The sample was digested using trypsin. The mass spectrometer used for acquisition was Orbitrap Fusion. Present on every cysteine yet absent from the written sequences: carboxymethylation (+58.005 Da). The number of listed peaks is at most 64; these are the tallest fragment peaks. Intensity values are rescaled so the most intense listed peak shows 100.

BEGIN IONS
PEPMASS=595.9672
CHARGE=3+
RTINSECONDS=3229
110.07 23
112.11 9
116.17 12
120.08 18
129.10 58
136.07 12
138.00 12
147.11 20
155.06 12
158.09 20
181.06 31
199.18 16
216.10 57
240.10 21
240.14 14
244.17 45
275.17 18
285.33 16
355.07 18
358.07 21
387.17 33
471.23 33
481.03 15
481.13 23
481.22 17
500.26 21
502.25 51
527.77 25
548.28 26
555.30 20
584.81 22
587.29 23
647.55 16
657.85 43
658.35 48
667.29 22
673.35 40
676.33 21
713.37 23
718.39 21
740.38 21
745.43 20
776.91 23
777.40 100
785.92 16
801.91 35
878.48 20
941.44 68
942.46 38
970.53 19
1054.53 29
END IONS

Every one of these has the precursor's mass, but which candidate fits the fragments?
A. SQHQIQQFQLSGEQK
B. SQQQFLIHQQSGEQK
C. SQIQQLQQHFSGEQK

B: SQQQFLIHQQSGEQK. Matched b and y ion counts: 5 for A, 10 for B and 4 for C.

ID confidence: 0.99
Peak annotations:
ion	m/z
y1 +K	147.11
y2 +Q	275.17
y6	676.33
y8 +HQ	941.44
y8(2+)	471.23
y9 +I	1054.53
y9(2+)	527.77
y11(2+) +FL	657.85
y13(2+) +QQ	785.92
b2 +SQ	216.10
y1-H2O	129.10
y12-NH3(2+)	713.37
y13-H2O(2+)	776.91
y13-NH3(2+)	777.40
int. HQQS	481.22
imm. H	110.07
imm. F	120.08
y11(2+) 13C	658.35